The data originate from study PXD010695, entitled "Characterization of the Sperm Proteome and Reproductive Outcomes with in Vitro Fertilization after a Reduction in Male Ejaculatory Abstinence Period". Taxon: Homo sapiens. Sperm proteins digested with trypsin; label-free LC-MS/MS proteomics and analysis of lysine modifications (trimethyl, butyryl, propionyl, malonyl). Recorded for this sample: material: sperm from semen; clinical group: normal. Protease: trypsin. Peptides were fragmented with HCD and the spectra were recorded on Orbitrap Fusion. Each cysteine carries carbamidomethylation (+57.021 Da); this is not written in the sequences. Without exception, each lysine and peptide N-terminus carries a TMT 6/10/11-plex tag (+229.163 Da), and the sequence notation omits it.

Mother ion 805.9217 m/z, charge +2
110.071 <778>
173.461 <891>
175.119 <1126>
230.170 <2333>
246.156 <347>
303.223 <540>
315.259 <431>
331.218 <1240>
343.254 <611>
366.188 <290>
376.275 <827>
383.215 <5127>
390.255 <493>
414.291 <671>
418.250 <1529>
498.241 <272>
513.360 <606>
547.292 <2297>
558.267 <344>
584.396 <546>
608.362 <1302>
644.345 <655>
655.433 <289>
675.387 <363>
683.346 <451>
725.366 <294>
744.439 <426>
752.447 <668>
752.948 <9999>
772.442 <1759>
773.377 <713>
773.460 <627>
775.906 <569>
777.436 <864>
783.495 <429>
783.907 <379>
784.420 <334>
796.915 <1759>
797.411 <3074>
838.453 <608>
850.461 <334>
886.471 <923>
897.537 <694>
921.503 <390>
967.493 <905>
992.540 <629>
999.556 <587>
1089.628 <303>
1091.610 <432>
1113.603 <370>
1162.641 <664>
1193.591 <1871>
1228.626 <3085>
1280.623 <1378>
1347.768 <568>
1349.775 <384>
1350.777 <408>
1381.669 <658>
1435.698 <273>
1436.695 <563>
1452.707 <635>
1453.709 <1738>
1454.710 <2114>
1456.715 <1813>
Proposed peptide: TSPEELLNDHAR
Estimated probability: 99%
Mods: only the fixed ones | Elemental formula: C65[13C]4H112N19[15N]O24 | Theoretical neutral mass: 1609.8263 Da | Error: +1.6 ppm | Explained intensity: 44% | Bond coverage: 10 of 11 | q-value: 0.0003
Fragment assignments: H immonium 110.071; y1 175.119; cleaved tag 230.170; y2 246.156; a1 303.223; b1 331.218; y3-NH3 366.188; y3 383.215; a2 390.255; b2 418.250; y4 498.241; b4 644.345; b10++ 683.346; y6 725.366; parent-H2O++ 796.915; parent-NH3++ 797.411; y7 838.453; b6 886.471; y8 967.493; b7 999.556; b8 1113.603; y10 1193.591; b9 1228.626; y11 1280.623